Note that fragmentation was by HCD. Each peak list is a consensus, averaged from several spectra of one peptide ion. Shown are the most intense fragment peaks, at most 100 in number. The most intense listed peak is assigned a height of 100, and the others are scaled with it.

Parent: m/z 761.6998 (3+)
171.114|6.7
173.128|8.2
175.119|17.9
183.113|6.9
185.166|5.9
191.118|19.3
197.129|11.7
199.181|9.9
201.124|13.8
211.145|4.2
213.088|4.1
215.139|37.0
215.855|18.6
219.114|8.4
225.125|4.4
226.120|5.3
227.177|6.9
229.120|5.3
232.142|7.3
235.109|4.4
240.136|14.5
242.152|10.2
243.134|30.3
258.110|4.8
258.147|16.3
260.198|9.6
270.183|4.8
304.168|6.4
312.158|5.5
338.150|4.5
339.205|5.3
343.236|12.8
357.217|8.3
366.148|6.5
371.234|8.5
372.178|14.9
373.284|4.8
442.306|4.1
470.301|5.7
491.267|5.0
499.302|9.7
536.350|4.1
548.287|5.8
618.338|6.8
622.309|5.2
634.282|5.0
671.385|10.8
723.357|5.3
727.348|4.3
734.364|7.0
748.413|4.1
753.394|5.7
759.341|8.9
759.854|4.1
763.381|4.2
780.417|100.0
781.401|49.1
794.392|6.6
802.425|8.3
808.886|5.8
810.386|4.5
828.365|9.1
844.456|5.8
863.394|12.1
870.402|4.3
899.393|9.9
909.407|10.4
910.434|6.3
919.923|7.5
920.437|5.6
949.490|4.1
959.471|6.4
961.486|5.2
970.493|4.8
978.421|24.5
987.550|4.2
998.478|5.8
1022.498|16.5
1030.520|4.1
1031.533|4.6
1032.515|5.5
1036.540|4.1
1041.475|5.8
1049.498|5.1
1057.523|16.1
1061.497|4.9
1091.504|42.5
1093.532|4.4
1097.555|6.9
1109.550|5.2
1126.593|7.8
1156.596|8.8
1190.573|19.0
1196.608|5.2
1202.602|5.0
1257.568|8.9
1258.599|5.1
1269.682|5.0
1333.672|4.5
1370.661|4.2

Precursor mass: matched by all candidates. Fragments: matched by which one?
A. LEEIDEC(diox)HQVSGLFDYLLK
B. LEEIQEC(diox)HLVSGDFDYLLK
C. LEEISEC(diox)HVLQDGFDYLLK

LEEIQEC(diox)HLVSGDFDYLLK, choice B. How many b and y ions match? 5 for A, 9 for B and 6 for C.

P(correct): 0.99
Peaks accounted for:
215.139 a2
225.125 b2-H2O
243.134 b2
260.198 y2
357.217 LVSG internal
372.178 b3
373.284 y3
536.350 y4
970.493 y8
1057.523 y9
1156.596 y10
1269.682 y11